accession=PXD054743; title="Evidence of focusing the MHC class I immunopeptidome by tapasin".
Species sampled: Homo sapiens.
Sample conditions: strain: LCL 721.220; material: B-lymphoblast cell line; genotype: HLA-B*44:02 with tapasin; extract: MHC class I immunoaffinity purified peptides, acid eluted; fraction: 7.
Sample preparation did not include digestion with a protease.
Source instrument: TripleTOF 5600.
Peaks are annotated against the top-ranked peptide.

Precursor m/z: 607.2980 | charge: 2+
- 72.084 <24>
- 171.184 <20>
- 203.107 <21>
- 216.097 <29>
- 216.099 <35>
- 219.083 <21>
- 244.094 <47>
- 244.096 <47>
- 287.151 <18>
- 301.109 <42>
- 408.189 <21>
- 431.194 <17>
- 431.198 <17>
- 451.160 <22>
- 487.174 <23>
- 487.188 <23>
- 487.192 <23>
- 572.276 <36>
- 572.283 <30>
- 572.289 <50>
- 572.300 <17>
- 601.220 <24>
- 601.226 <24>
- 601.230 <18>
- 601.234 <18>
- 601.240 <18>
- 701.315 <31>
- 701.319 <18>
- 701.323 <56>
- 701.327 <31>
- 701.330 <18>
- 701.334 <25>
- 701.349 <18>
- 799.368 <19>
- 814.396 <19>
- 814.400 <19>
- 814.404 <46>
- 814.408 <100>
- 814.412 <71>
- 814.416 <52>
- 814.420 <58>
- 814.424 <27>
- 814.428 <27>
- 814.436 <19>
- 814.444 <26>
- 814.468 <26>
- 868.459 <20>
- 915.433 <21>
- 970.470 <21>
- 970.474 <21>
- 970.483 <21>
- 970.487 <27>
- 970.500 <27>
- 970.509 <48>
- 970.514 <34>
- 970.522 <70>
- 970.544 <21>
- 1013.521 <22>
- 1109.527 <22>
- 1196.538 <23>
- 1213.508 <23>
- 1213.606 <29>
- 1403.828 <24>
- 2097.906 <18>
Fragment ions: 572.283 -> y4, 701.327 -> y5, 814.408 -> y6, 970.500 -> y8, 244.094 -> b2, 408.189 -> y3-NH3, 216.097 -> a2
Match: NEGVIEFRSY (firm, 99%)
PTMs: none
Calculated mass: 1212.5775 Da
Bonds covered: 4 of 9
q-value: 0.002
Protein match: Serine/arginine-rich splicing factor 6 (SRSF6, Q13247)
Species: Homo sapiens
Observed mass: 1212.581 Da